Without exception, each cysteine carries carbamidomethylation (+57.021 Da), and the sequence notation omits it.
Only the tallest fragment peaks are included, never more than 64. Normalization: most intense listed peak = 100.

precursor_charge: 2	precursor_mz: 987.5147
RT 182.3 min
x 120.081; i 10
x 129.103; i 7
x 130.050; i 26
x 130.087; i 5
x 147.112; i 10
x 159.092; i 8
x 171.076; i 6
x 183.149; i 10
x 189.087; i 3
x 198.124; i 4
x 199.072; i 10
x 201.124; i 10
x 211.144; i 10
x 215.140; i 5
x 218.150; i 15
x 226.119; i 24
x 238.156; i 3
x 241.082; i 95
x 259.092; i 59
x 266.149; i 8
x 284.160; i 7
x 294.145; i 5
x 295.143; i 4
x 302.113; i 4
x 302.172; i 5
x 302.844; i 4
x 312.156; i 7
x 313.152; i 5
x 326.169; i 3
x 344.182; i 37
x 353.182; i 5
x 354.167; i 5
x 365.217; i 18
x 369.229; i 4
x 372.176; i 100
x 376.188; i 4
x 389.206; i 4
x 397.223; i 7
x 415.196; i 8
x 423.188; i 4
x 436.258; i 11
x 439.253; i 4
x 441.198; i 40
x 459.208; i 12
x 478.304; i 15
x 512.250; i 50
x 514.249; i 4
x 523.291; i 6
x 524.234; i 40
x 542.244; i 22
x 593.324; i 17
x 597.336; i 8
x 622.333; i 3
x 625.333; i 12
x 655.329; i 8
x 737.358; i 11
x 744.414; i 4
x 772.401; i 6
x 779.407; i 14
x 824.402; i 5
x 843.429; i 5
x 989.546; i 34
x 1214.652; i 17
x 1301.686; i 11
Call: (ac)-SELSTLSPQPLWDIFAK (firm, 99%)
Mods: acetylation on the N-terminus | Molecular formula: C92H140N20O28 | Intensity explained: 86% | Bonds covered: 13 of 16 | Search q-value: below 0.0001 | Organism: Proteus mirabilis | Measured neutral mass: 1973.015 Da | Residues whose order the peaks leave open: T5-L6, P8-Q9, P10-L11
Assignments: 120.081 immonium F, 129.103 y1-H2O, 130.050 b1, 130.087 y1-NH3, 147.112 y1, 159.092 immonium W, 171.076 int ST-H2O, 183.149 int PL-CO, 189.087 int ST, 198.124 int PQ-CO, 201.124 y2-NH3, 211.144 int PL, 215.140 int TL, 218.150 y2, 226.119 int PQ, 241.082 b2-H2O, 259.092 b2, 284.160 int LST-H2O, 302.113 int WD, 302.172 int LST, 313.152 int SPQ, 344.182 a3, 354.167 b3-H2O, 365.217 y3, 372.176 b3, 376.188 int DIF, 389.206 int STLS, 397.223 int PLW, 415.196 int LWD, 436.258 int PQPL, 441.198 b4-H2O, 459.208 b4, 478.304 y4, 512.250 int PLWD, 542.244 b5-H2O, 593.324 y5, 622.333 int PQPLW, 625.333 int PLWDI, 655.329 b6-H2O, 737.358 int PQPLWD, 772.401 int PLWDIF, 779.407 y6, 989.546 y8, 1214.652 y10, 1301.686 y11

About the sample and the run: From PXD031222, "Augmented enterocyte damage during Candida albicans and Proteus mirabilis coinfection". The study's record names Candida albicans and Proteus mirabilis HI4320. Protease for the digest: trypsin. The experiment used Q Exactive HF as its mass spectrometer.